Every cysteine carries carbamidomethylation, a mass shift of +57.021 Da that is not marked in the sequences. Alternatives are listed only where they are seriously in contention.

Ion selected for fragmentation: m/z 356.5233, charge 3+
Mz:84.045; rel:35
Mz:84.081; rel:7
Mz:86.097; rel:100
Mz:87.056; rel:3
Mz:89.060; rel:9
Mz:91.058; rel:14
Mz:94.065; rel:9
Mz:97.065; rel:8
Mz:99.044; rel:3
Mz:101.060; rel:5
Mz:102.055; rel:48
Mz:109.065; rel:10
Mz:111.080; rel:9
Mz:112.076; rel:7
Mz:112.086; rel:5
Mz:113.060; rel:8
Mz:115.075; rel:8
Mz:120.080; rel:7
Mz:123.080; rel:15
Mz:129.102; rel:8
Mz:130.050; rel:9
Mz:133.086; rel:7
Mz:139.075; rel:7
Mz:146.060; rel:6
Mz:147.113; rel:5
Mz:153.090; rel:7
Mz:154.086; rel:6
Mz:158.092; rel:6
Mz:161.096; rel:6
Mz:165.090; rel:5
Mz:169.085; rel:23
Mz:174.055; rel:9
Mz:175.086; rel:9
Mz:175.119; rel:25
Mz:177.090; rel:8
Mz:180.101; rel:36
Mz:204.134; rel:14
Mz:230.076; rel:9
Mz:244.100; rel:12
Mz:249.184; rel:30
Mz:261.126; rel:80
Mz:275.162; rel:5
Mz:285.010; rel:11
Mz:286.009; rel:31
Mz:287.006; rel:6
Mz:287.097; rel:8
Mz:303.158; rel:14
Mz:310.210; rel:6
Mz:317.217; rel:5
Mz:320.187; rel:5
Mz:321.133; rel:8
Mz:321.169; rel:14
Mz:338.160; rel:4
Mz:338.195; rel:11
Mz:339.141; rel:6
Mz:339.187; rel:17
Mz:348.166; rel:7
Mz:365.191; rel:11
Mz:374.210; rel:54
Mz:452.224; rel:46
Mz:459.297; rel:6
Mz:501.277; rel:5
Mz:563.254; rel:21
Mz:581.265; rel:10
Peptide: LM[Oxidation]LLESW[Trp->Kynurenin]R (0.90)
Modified residues: oxidation on M2 and oxidation to kynurenine on W7 | Formula: C47H78N12O14S | Precursor error: -0.0 ppm | Share of listed intensity explained: 48% | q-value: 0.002 | Source protein: Crooked neck-like protein 1 (Crnkl1, P63154) | Position in protein: 591-598 | Species: Mus musculus | Precursor neutral mass: 1066.548 Da | Order not fixed by the main ion series: L1-M2
Fragment annotation: [(84.045, "imm E-H2O"), (86.097, "imm L/I"), (102.055, "imm E"), (112.086, "imm R-NH3"), (158.092, "y1-NH3"), (175.119, "y1"), (261.126, "b2"), (310.210, "b3-CH4SO"), (348.166, "y2-NH3"), (365.191, "y2"), (374.210, "b3"), (452.224, "y3"), (563.254, "y4-H2O"), (581.265, "y4")]

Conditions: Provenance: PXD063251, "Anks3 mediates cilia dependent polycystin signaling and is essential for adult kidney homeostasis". This sample is of Mus musculus origin. Conditions of this sample: strain: Pkd1 flox/flox; Pax8rtTA; TetOCre; material: primary kidney cell culture; extract: anti-Anks3 immunoprecipitate, 75 kDa gel band. The protease used was trypsin. Mass spectrometer: Q Exactive Plus.